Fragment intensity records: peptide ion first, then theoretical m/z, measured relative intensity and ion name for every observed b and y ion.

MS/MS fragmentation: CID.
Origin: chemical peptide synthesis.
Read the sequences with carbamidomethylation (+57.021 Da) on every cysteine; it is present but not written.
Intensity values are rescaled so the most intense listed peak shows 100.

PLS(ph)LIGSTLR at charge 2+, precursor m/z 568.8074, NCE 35
211.144 -> 4 <b2>; 288.203 -> 1 <y2>; 378.142 -> 4 <b3>; 389.251 -> 2 <y3>; 476.283 -> 5 <y4>; 491.227 -> 1 <b4>; 520.281 -> 100 <y9++>; 533.304 -> 34 <y5>; 604.311 -> 5 <b5>; 646.388 -> 16 <y6>
759.472 -> 6 <y7>; 926.471 -> 6 <y8>

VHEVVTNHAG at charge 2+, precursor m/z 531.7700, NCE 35
237.135 -> 43 <b2>; 284.135 -> 3 <y3>; 366.177 -> 26 <b3>; 390.206 -> 1 <b7++>; 398.178 -> 5 <y4>; 413.706 -> 2 <y8++>; 458.735 -> 38 <b8++>; 465.246 -> 27 <b4>; 482.236 -> 48 <y9++>; 494.254 -> 100 <b9++>
499.226 -> 21 <y5>; 564.314 -> 13 <b5>; 598.294 -> 21 <y6>; 665.362 -> 2 <b6>; 697.363 -> 31 <y7>; 779.405 -> 5 <b7>; 826.405 -> 77 <y8>; 916.464 -> 2 <b8>

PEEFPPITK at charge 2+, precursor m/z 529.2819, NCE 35
227.103 -> 38 <b2>; 248.160 -> 9 <y2>; 356.145 -> 30 <b3>; 458.297 -> 9 <y4>; 503.214 -> 30 <b4>; 555.350 -> 73 <y5>; 600.266 -> 4 <b5>; 702.419 -> 47 <y6>; 810.403 -> 17 <b7>; 831.461 -> 100 <y7>
911.451 -> 8 <b8>; 960.504 -> 20 <y8>

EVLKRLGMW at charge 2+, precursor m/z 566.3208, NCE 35
205.097 -> 36 <y1>; 229.118 -> 14 <b2>; 336.138 -> 12 <y2>; 342.202 -> 3 <b3>; 370.245 -> 3 <b6++>; 393.159 -> 3 <y3>; 395.723 -> 9 <y6++>; 398.756 -> 2 <b7++>; 452.265 -> 100 <y7++>; 464.276 -> 48 <b8++>
501.799 -> 49 <y8++>; 506.243 -> 11 <y4>; 626.398 -> 12 <b5>; 662.344 -> 47 <y5>; 739.482 -> 9 <b6>; 790.439 -> 42 <y6>; 796.504 -> 8 <b7>; 903.523 -> 38 <y7>; 927.544 -> 34 <b8>; 1002.592 -> 1 <y8>

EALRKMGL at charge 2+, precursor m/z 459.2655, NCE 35
132.102 -> 4 <y1>; 189.123 -> 24 <y2>; 201.087 -> 8 <b2>; 299.687 -> 1 <b5++>; 302.684 -> 4 <y5++>; 314.171 -> 2 <b3>; 320.164 -> 13 <y3>; 359.226 -> 29 <y6++>; 365.207 -> 28 <b6++>; 393.718 -> 100 <b7++>
394.744 -> 79 <y7++>; 448.259 -> 15 <y4>; 470.272 -> 5 <b4>; 598.367 -> 26 <b5>; 604.360 -> 19 <y5>; 717.444 -> 16 <y6>; 729.408 -> 14 <b6>; 786.429 -> 18 <b7>; 788.481 -> 2 <y7>

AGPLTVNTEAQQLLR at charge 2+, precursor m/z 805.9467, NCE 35
288.203 -> 8 <y2>; 339.203 -> 4 <b4>; 401.287 -> 11 <y3>; 440.250 -> 8 <b5>; 529.346 -> 26 <y4>; 539.319 -> 15 <b6>; 636.849 -> 7 <y11++>; 653.362 -> 5 <b7>; 657.404 -> 22 <y5>; 728.441 -> 36 <y6>
741.917 -> 70 <y13++>; 754.409 -> 5 <b8>; 770.428 -> 5 <y14++>; 857.484 -> 30 <y7>; 883.452 -> 8 <b9>; 954.489 -> 7 <b10>; 958.532 -> 34 <y8>; 1072.575 -> 100 <y9>; 1082.548 -> 11 <b11>; 1171.643 -> 51 <y10>
1210.606 -> 7 <b12>; 1272.691 -> 31 <y11>; 1323.690 -> 8 <b13>; 1385.775 -> 1 <y12>; 1436.774 -> 13 <b14>

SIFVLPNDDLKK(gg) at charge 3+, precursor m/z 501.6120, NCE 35
201.123 -> 7 <b2>; 348.192 -> 4 <b3>; 447.260 -> 4 <b4>; 472.246 -> 25 <y7++>; 528.788 -> 20 <y8++>; 560.344 -> 4 <b5>; 578.322 -> 8 <y9++>; 651.856 -> 100 <y10++>; 943.484 -> 2 <y7>